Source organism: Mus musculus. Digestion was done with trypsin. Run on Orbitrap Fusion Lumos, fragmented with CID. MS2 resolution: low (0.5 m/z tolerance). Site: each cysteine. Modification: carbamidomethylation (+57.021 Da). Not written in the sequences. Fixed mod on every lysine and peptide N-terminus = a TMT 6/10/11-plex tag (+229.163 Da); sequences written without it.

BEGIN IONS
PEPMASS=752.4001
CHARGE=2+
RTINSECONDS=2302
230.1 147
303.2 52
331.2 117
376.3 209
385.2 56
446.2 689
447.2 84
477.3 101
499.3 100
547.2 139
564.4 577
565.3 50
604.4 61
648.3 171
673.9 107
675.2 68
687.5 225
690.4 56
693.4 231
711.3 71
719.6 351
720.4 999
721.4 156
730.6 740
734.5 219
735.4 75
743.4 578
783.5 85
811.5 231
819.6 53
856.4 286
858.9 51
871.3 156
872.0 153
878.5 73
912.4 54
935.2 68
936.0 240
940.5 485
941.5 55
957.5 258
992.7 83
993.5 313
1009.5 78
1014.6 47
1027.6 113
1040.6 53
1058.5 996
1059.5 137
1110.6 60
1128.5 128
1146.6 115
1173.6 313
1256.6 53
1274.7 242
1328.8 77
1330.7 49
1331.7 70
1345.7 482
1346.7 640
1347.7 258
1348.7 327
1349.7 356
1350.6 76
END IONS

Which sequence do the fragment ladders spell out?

The precursor appears at m/z 752.4001 with charge 2+; its neutral mass is 1502.786 Da.

y fragments, read from the C-terminus, starting with one water and one proton (19.018):
y1 376.3: +357.3 = K(+229.16)
y2 477.3: +101.0 = T
y3 564.4: +87.1 = S
y4 693.4: +129.0 = E
y5 856.4: +163.0 = Y
y6 957.5: +101.1 = T
y7 1058.5: +101.0 = T
y8 1173.6: +115.1 = D
Step from the final y ion to the whole peptide (MH+): 330.2 = T with the terminal +229.16

Reading the b ions from the N-terminus, with a proton (1.007) as the start:
b1 331.2: +330.2 = T with the terminal +229.16
b2 446.2: +115.0 = D
b3 547.2: +101.0 = T
b4 648.3: +101.1 = T
b5 811.5: +163.2 = Y
b6 940.5: +129.0 = E
b7 1027.6: +87.1 = S
b8 1128.5: +100.9 = T
Delta (MH+ - H2O - last b): 357.3 = K(+229.16)

The assignment is TDTTYESTK, and calculation gives its mass as 1502.787 Da.

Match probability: 0.99
Interpreted peaks: 376.3 y1, 477.3 y2, 564.4 y3, 693.4 y4, 856.4 y5, 957.5 y6, 1058.5 y7, 1173.6 y8, 331.2 b1, 446.2 b2, 547.2 b3, 648.3 b4, 811.5 b5, 940.5 b6, 1027.6 b7, 1128.5 b8, 1040.6 y7-H2O, 1009.5 b7-H2O, 1110.6 b8-H2O, 303.2 a1, 912.4 a6, 743.4 precursor-H2O²⁺, 447.2 b2+i, 565.3 y3+i, 941.5 b6+i, 1059.5 y7+i